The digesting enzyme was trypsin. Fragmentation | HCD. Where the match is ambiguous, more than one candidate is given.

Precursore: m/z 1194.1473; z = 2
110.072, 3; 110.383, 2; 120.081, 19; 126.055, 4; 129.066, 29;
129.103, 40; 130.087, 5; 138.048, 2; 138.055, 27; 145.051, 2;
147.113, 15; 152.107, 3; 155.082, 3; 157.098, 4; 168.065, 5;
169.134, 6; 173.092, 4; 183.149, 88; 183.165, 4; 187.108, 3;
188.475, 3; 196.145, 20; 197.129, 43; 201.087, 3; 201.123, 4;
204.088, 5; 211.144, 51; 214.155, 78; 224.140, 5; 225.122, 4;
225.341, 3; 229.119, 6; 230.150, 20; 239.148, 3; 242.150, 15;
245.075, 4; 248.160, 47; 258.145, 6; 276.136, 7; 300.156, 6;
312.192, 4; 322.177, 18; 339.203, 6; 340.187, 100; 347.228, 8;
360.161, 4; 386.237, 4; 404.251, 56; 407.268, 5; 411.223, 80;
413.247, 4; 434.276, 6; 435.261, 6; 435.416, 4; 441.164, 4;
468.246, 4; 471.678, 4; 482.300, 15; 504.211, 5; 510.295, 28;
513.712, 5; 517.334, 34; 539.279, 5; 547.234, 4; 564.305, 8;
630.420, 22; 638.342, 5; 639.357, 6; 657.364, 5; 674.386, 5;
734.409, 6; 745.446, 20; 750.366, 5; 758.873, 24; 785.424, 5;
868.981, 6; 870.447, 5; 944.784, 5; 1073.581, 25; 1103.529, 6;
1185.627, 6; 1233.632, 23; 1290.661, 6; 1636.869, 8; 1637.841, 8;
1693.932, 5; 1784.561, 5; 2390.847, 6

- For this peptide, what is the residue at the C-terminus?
  Lysine, K.

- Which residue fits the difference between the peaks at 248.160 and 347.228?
  A difference of 99.068 is observed; it matches valine (V), residue mass 99.068.

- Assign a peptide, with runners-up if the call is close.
  QIPIEAVFQKDEMIDIIGVTK
How sure: 0.99
Lower-ranked matches: none in contention

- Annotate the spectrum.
  120.081 (Imm-F) | 129.103 (y1-H2O) | 130.087 (y1-NH3) | 147.113 (y1) | 214.155 (a2) | 224.140 (b2-H2O) | 225.122 (b2-NH3) | 230.150 (y2-H2O) | 242.150 (b2) | 248.160 (y2) | 258.145 (int. GVT) | 300.156 (int. EAV) | 322.177 (b3-NH3) | 339.203 (b3) | 340.187 (int. PIE) | 347.228 (y3) | 360.161 (int. MID) | 386.237 (y4-H2O) | 404.251 (y4) | 411.223 (int. PIEA) | 434.276 (b4-H2O) | 435.261 (b4-NH3) | 504.211 (int. KDEM) | 510.295 (int. PIEAV) | 517.334 (y5) | 564.305 (b5-NH3) | 630.420 (y6) | 657.364 (int. PIEAVF) | 734.409 (b7-NH3) | 745.446 (y7) | 870.447 (b15-H2O^2) | 1073.581 (y19^2) | 1185.627 (precursor-NH3^2) | 1233.632 (y11) | 1636.869 (y14)

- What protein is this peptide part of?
  Large ribosomal subunit protein uL3z (ARP1, P17094), residues 205 to 225; it is shared, with other genes numbering 3.

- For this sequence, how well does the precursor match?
  Taking 1194.1482 as the calculated m/z, the error equals -0.7 ppm.

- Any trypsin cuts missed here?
  The count is 1, after K10.